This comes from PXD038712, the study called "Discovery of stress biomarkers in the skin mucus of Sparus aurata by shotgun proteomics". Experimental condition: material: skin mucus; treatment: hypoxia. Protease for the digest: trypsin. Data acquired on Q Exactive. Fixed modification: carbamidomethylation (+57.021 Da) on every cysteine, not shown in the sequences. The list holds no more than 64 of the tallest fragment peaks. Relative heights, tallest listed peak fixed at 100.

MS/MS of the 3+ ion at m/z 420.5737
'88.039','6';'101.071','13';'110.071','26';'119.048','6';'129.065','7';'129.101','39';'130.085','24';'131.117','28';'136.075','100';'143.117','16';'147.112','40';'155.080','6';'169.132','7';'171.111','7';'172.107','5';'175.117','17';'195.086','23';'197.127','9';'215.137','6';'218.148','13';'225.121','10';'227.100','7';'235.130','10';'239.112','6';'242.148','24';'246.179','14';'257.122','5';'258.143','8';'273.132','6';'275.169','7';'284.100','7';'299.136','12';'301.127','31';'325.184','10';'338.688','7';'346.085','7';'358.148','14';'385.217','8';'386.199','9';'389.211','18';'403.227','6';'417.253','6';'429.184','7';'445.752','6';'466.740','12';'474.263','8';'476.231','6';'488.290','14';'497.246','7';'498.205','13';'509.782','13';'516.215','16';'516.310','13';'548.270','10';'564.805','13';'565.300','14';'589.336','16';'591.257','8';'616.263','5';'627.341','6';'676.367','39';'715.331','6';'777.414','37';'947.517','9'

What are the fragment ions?
- 175.117: y1 +R
- 417.253: y3 +NK
- 488.290: y4 +A
- 589.336: y5 +T
- 676.367: y6 +S
- 338.688: y6^2
- 777.414: y7 +T
- 389.211: y7^2
- 445.752: y8^2 +L
- 947.517: y9 +G
- 474.263: y9^2
- 509.782: y10^2 +A
- 242.148: b2 +IQ
- 564.805: y11-18^2
- 565.300: y11-17^2
- 225.121: b2-17
- 257.122: int. QAG
- 101.071: immonium Q

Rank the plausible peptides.
1. IQAGLTSTANKR | secure, 99%
Likely also present: GHYASPEIQQK (3+), giving y1 147.112, b2 195.086, y2 275.169, b3 358.148, y3 403.227, b4 429.184, b5 516.215, y4 516.310